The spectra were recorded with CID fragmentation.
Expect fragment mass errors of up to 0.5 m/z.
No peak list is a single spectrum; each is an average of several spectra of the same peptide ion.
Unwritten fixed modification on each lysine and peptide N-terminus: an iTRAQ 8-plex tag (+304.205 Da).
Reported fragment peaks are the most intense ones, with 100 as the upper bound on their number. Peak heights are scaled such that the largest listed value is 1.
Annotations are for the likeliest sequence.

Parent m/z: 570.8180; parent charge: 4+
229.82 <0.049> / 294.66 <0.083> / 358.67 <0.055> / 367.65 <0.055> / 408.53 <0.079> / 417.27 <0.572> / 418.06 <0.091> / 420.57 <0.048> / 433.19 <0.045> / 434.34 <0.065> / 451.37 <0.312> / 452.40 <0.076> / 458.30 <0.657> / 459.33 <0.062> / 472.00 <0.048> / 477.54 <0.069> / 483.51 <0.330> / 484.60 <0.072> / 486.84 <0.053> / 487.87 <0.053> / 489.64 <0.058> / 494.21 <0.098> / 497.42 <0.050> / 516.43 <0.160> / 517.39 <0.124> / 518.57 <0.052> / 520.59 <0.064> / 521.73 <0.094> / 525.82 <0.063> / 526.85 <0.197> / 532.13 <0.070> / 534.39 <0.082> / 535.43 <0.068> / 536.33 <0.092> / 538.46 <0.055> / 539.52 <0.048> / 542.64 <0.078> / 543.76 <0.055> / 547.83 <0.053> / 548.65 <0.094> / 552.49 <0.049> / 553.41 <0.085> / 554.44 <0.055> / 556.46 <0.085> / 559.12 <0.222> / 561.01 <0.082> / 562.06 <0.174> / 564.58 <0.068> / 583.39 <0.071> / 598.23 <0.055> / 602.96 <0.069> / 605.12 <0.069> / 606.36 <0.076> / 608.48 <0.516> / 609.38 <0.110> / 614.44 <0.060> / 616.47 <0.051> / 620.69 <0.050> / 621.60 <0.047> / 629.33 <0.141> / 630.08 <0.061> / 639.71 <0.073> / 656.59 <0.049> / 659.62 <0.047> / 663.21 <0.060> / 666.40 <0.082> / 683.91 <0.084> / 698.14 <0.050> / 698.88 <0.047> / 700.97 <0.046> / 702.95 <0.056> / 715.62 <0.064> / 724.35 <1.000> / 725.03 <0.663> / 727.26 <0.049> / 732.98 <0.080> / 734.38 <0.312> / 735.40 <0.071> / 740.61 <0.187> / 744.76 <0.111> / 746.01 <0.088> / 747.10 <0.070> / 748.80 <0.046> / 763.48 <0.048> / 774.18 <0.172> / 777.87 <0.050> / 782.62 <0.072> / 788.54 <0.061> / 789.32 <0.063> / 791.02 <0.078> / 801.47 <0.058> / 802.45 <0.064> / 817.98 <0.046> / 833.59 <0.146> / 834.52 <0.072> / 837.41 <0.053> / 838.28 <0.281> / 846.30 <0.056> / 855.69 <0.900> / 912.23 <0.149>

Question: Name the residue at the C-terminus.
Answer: Arginine (R).

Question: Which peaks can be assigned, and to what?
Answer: y4 458.30, y7 801.47, y12³⁺ 451.37, y13²⁺ 724.35, y13³⁺ 483.51, y14²⁺ 774.18, y14³⁺ 516.43, y15²⁺ 838.28, b1 434.34, b3 606.36, b4 734.38, b5 833.59, b5²⁺ 417.27, b10²⁺ 683.91, b11²⁺ 740.61, b13²⁺ 855.69, b14²⁺ 912.23, y15³⁺ or b8²⁺ 559.12, y4 13C 459.33, b4 13C 735.40, b5 13C 834.52

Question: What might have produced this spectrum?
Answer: ETAQVPDAHIITELPSVR
Match probability: 99%

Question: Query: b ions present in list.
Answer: b1, b3, b4, b5, b10, b11, b13 and b14.

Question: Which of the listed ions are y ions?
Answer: y4, y7, y12, y13, y14 and y15.